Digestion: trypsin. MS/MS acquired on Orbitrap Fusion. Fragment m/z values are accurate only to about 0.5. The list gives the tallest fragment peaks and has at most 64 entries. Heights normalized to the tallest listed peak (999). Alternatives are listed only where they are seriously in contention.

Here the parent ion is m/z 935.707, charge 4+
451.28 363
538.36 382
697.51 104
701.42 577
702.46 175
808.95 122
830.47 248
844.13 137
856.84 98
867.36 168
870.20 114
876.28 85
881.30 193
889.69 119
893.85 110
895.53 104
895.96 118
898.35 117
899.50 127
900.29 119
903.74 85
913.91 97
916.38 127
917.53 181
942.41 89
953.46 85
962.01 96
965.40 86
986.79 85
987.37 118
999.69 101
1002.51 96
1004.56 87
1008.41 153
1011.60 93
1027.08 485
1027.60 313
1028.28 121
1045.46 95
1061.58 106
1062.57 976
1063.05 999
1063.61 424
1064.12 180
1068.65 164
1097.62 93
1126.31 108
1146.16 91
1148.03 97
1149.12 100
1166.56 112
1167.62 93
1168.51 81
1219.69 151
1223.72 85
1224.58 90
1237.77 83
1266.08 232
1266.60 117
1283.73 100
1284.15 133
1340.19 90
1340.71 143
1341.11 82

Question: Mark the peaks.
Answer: y1 451.28 | y2 538.36 | y3 701.42 | y4 830.47 | y5 917.53 | y6 1004.56 | y7 1061.58 | y12++ 808.95 | b12++ 895.96 | b14++ 1027.08 | b15++ 1062.57 | b19++ 1283.73 | b20++ 1340.19 | y5-H2O 899.50 | b13++ or b5-NH3 953.46 | y3 M+1 702.46

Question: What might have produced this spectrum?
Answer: (+304.21)-FM(+15.99)QWGQIVDHDLDFAPDTELGSSEYSK(+304.21) (confident)

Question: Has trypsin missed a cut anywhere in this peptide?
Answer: The peptide contains none.

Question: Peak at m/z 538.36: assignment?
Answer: m/z 538.36 corresponds to y2, i.e. the last 2 residues (SK), charge 1+.

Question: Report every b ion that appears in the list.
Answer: b12, b14, b15, b19 and b20.

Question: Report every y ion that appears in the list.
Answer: y1, y2, y3, y4, y5, y6, y7 and y12.